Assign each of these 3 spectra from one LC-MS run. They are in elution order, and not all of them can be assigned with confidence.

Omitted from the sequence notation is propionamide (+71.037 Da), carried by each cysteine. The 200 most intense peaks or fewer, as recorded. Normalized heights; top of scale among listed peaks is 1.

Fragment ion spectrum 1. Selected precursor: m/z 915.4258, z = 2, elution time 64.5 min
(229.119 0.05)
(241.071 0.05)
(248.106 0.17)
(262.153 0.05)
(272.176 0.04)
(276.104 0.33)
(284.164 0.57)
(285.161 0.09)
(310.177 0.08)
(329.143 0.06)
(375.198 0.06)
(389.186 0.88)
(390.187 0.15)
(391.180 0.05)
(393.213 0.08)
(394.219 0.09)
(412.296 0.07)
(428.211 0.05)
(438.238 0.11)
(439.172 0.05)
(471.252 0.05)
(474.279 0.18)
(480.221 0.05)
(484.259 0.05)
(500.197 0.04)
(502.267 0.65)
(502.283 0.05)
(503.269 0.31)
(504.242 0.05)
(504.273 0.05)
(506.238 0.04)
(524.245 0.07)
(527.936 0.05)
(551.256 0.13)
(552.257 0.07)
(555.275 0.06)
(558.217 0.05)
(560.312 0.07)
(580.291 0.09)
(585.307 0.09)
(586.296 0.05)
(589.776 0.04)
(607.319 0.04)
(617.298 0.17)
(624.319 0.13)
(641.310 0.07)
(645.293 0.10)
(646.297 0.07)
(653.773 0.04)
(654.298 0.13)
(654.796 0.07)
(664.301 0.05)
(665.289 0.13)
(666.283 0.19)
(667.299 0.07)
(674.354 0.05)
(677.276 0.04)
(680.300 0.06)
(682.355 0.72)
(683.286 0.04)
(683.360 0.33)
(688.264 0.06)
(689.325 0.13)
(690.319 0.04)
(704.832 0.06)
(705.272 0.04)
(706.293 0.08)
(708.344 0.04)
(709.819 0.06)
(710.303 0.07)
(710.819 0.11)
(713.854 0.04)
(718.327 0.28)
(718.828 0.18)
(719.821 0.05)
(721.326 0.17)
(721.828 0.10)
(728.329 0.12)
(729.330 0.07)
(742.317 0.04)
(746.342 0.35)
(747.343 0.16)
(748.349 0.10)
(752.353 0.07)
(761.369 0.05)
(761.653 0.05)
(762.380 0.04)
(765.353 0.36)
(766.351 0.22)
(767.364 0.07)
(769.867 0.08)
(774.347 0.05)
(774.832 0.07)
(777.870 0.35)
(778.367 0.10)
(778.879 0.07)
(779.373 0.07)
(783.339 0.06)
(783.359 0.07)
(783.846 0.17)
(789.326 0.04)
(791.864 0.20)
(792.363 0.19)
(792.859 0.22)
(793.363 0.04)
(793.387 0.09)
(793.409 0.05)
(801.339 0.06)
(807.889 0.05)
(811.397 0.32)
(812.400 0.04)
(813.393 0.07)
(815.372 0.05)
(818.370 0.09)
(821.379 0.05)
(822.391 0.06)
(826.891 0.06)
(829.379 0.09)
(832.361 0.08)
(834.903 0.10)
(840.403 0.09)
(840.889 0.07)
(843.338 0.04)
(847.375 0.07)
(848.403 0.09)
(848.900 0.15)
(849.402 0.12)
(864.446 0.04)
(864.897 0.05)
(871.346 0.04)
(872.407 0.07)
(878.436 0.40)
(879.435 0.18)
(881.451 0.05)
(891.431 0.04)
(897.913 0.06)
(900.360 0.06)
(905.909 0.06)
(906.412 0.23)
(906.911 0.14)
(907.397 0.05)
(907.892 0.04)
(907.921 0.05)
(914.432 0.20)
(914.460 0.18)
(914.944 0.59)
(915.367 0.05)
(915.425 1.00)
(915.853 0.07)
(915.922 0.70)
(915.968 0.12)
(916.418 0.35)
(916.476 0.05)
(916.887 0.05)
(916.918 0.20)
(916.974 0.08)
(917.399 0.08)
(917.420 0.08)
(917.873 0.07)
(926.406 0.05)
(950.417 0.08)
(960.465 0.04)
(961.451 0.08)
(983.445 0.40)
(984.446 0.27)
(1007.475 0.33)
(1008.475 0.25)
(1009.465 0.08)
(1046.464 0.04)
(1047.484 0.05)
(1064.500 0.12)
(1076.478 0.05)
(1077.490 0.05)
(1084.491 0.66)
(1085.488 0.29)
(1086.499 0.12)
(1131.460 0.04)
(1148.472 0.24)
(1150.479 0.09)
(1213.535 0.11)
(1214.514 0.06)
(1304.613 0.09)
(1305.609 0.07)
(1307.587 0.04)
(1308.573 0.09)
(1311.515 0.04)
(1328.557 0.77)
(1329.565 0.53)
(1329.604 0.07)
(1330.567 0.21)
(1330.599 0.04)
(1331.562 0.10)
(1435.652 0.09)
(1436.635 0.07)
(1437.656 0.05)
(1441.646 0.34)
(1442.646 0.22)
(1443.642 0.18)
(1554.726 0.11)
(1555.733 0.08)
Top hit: TCLLN[Deamidated]ETGDEPFQYK, probability 0.99
Organism: Homo sapiens; Measured neutral mass: 1828.837 Da
Interpreted peaks: 229.119 -> internal-LN[Deamidated], 248.106 -> a2, 276.104 -> b2, 310.177 -> y2, 389.186 -> b3, 390.187 -> b3 isotope, 438.238 -> y3, 484.259 -> b4-H2O, 502.267 -> b4, 503.269 -> b4 isotope, 504.273 -> b4 2nd isotope, 585.307 -> y4, 617.298 -> b5, 682.355 -> y5, 683.360 -> y5 isotope, 721.326 -> y12++, 721.828 -> y12++ isotope, 728.329 -> b6-H2O, 729.330 -> b6-H2O isotope, 746.342 -> b6, 747.343 -> b6 isotope, 748.349 -> b6 2nd isotope, 777.870 -> y13++, 778.367 -> y13++ isotope, 793.387 -> y6-H2O, 811.397 -> y6, 812.400 -> y6 isotope, 829.379 -> b7-H2O, 847.375 -> b7, 864.897 -> y14++, 906.412 -> precursor-H2O++, 906.911 -> precursor-H2O++ isotope, 926.406 -> y7, 983.445 -> y8, 984.446 -> y8 isotope, 1084.491 -> y9, 1085.488 -> y9 isotope, 1086.499 -> y9 2nd isotope, 1131.460 -> b10-NH3, 1148.472 -> b10, 1213.535 -> y10, 1311.515 -> y11-NH3, 1328.557 -> y11, 1329.565 -> y11 isotope, 1330.567 -> y11 2nd isotope, 1331.562 -> y11 3rd isotope, 1441.646 -> y12, 1442.646 -> y12 isotope, 1443.642 -> y12 2nd isotope, 1554.726 -> y13, 1555.733 -> y13 isotope

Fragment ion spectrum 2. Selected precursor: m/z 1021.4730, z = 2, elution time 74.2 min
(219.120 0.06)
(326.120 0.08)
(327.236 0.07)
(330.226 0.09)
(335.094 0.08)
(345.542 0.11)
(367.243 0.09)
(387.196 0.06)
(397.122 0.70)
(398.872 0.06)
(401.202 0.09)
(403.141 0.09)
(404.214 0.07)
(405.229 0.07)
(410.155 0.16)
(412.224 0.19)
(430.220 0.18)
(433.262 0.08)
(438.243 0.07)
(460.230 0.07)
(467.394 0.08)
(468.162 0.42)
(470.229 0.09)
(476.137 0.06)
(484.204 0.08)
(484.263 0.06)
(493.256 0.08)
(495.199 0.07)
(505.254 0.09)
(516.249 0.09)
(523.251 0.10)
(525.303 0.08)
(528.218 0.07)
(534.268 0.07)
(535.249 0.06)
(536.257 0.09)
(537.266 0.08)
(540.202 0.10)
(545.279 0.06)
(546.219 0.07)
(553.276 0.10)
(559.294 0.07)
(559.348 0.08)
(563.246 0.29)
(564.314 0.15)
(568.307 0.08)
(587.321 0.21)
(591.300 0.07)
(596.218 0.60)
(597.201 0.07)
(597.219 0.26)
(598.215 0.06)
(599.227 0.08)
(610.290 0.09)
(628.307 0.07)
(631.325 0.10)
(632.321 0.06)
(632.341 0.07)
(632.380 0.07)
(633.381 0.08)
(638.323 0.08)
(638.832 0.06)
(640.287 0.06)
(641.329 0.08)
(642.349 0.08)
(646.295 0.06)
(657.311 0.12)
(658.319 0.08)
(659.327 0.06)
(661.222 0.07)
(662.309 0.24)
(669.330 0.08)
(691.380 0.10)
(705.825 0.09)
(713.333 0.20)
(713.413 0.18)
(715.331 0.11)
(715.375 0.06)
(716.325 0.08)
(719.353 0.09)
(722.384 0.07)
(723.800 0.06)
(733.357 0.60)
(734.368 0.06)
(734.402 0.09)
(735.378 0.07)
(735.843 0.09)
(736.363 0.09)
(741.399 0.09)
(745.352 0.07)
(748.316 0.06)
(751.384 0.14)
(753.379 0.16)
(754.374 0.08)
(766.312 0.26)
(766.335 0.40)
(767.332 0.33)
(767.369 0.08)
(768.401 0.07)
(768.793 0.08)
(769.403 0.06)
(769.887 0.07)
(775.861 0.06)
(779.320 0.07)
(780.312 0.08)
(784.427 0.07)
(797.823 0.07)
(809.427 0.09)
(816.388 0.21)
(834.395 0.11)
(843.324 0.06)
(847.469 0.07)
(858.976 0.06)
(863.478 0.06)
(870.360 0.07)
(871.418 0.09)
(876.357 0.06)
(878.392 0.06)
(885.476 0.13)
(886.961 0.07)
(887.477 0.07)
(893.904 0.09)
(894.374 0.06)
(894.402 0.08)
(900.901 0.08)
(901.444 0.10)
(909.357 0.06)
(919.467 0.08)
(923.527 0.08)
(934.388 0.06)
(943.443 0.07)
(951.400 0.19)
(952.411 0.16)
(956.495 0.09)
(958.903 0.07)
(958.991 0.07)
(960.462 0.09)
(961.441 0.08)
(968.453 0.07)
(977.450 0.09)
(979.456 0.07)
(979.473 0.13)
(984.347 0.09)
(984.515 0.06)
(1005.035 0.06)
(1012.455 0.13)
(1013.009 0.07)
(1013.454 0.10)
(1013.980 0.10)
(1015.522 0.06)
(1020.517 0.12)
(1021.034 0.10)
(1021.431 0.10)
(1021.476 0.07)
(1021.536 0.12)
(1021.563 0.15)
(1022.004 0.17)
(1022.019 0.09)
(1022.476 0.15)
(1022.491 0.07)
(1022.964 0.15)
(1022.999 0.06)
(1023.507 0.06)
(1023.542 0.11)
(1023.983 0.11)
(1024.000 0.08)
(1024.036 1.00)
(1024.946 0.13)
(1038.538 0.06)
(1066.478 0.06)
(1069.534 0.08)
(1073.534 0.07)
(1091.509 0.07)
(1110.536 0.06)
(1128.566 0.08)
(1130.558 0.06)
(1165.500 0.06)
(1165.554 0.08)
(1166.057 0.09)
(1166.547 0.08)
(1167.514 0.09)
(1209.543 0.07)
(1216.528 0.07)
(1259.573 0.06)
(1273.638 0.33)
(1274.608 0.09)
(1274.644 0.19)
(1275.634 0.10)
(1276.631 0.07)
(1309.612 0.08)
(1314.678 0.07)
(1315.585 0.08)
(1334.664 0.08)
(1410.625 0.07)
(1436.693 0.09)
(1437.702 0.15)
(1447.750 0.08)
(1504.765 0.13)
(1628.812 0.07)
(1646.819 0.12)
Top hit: QAFTDVATGSLGQGLGAACGM[Oxidation], probability 0.90
Organism: Homo sapiens; Measured neutral mass: 2040.931 Da
Interpreted peaks: 397.122 -> y3, 468.162 -> y4, 535.249 -> a5, 546.219 -> b5-NH3, 563.246 -> b5, 596.218 -> y6, 597.219 -> y6 isotope, 662.309 -> b6, 715.331 -> b7-H2O, 716.325 -> b7-NH3, 733.357 -> b7, 766.312 -> y8, 816.388 -> b8-H2O, 834.395 -> b8, 894.374 -> y9, 934.388 -> y10-NH3, 951.400 -> y10, 952.411 -> y10 isotope, 960.462 -> b10-H2O, 961.441 -> b10-NH3, 1012.455 -> precursor-H2O++, 1021.476 -> precursor++, 1073.534 -> b11-H2O, 1130.558 -> b12-H2O, 1259.573 -> b13-NH3, 1309.612 -> y14, 1628.812 -> b18-NH3

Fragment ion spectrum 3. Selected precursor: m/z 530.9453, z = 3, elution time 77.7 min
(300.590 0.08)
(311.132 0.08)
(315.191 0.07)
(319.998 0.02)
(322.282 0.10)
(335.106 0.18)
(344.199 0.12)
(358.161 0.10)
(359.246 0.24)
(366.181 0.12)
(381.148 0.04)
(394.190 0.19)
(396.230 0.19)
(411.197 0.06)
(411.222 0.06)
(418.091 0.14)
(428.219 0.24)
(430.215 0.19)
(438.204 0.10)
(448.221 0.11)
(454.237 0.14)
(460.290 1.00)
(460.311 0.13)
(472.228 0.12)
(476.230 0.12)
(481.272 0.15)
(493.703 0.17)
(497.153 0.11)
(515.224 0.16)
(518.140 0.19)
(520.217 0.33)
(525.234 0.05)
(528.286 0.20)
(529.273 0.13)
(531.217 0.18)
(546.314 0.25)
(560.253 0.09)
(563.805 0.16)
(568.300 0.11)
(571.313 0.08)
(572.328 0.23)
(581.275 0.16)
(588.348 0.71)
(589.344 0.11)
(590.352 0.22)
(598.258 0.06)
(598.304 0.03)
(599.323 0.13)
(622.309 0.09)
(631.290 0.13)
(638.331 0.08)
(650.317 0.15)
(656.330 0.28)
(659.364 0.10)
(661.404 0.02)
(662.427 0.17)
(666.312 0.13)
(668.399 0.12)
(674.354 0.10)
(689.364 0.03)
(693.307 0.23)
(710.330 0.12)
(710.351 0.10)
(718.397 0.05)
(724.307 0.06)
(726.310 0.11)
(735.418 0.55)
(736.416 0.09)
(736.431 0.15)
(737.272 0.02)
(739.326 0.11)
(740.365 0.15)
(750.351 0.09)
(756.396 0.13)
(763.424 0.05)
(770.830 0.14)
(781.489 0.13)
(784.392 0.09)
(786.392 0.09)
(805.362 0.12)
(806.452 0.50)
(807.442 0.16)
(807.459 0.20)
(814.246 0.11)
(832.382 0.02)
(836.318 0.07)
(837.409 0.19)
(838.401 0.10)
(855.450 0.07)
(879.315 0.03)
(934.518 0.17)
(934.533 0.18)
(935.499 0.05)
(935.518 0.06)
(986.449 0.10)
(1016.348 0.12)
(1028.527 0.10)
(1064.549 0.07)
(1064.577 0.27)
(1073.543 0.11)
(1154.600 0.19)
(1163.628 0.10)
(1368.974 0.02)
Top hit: EAINVEQ[Deamidated]AFQTIAR, probability 0.50 / EAINVEQAFQTIAR isolated at M+1, probability 0.40
The 1 Da shift has two readings: isotope or deamidation.
Organism: Homo sapiens; Measured neutral mass: 1589.814 Da
Interpreted peaks, assuming the first: 358.161 -> internal-VEQ[Deamidated], 359.246 -> y3, 411.197 -> b4-NH3, 428.219 -> b4, 448.221 -> internal-AFQT, 460.290 -> y4, 571.313 -> y5-NH3, 588.348 -> y5, 638.331 -> b6-H2O, 656.330 -> b6, 718.397 -> y6-NH3, 735.418 -> y6, 736.416 -> y6 isotope, 806.452 -> y7, 807.459 -> y7 isotope, 838.401 -> b8-H2O, 935.499 -> y8, 986.449 -> b9-NH3, 1064.549 -> y9, 1163.628 -> y10

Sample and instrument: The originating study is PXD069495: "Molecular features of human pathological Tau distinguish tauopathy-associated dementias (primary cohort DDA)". Species: Homo sapiens. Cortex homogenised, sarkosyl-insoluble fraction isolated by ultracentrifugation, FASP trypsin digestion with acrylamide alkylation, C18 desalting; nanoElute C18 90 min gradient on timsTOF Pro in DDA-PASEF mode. Conditions of this sample: material: cerebral cortex; clinical group: chronic traumatic encephalopathy; extract: sarkosyl-insoluble fraction. Digestion: trypsin. The experiment used timsTOF Pro as its mass spectrometer.